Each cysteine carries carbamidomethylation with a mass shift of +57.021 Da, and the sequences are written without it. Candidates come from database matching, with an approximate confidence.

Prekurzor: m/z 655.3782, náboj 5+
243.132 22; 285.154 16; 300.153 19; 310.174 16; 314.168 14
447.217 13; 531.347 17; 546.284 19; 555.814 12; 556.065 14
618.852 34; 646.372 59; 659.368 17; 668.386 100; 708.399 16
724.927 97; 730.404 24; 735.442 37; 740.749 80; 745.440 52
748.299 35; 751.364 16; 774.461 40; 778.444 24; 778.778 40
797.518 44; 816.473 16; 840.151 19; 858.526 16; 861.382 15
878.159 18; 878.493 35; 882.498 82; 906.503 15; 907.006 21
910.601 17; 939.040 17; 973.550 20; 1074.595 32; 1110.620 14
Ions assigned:
| m/z | ion |
|---|---|
| 740.749 | y19^3+ |
| 778.778 | y20^3+ isotope |
| 735.442 | y12^2+ |
| 878.493 | y23^3+ isotope |
| 778.444 | y20^3+ |
| 878.159 | y23^3+ |
| 708.399 | y18^3+ |
| 310.174 | y2 |
| 1110.620 | y19^2+ |
Leading candidate: TLLEALDAILPPSRPTDKPLRLPLQDVYK
Estimated probability: 0.60
Neutral mass: 3271.855 Da
Probably co-isolated: KPITVQGLRDQVLVTDLVDASLLK, 4+, precursor 656.14. Ions: y5 531.347, y6 646.372, y7 745.440, y8 858.526, y9 973.550, y10 1074.595

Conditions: Taxon: Sparus aurata. The sample: material: skin mucus; treatment: hypoxia. Protease for the digest: trypsin. MS instrument: Q Exactive.